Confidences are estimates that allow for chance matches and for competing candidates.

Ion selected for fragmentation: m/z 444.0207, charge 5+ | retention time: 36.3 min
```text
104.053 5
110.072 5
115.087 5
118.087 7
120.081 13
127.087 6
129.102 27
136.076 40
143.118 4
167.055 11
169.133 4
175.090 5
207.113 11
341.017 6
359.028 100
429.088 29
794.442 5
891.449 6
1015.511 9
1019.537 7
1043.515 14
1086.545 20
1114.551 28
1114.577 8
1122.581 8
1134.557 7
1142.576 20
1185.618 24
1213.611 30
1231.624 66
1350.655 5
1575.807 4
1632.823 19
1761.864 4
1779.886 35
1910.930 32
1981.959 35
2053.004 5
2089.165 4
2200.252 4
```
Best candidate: YAAMFGPKGFGRGGAESHTFK [90%]
Mods: none | Molecular formula: C101H146N28O27S | Monoisotopic mass: 2215.0633 Da | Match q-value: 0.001 | From protein: Cysteine-rich protein 1 (CRIP1, P50238) | Location: 57-77 | Organism: Homo sapiens | Measured neutral mass: 2215.067 Da | Order not fixed by the main ion series: P7-K8, G9-E16, S17-K21
Peak assignments:
Imm-M: 104.053
Imm-H: 110.072
Imm-F: 120.081
y1-H2O: 129.102
Imm-Y: 136.076
y5+++: 207.113
y13: 1350.655
y15: 1575.807
y16: 1632.823
y17-H2O: 1761.864
y17: 1779.886
y18: 1910.930
y19: 1981.959
y20: 2053.004

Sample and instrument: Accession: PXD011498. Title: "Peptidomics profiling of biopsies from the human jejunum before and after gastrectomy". Sample source (organism): Homo sapiens. The spectra come from peptides that were not subjected to protease digestion. The instrument in this experiment was Q Exactive.